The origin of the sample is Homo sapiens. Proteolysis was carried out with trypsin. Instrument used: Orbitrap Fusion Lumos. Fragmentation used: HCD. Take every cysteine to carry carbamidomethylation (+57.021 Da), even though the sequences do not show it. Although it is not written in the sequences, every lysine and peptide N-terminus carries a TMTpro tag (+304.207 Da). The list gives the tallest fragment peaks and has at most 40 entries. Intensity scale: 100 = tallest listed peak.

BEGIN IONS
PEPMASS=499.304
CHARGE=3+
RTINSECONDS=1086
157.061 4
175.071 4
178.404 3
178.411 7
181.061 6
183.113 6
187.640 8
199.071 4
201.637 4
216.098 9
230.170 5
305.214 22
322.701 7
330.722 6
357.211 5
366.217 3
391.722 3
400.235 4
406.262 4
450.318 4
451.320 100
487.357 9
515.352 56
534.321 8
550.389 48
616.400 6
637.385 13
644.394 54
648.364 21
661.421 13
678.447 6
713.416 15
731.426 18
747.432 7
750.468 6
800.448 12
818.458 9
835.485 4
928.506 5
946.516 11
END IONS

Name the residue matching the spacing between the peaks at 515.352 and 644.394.
The match is glutamate (E): gap 129.042, residue mass 129.043.

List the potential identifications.
1. PLESSQVK: 99%

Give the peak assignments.
157.061 (internal SS-H2O), 175.071 (internal SS), 216.098 (internal SQ), 305.214 (cleaved tag), 451.320 (y1), 487.357 (a2), 515.352 (b2), 550.389 (y2), 616.400 (a3), 644.394 (b3), 661.421 (y3-NH3), 678.447 (y3), 713.416 (b4-H2O), 731.426 (b4), 800.448 (b5-H2O), 818.458 (b5), 835.485 (y5-NH3), 928.506 (b6-H2O), 946.516 (b6)

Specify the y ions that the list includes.
y1, y2 and y3.

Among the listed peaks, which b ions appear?
b2, b3, b4, b5 and b6.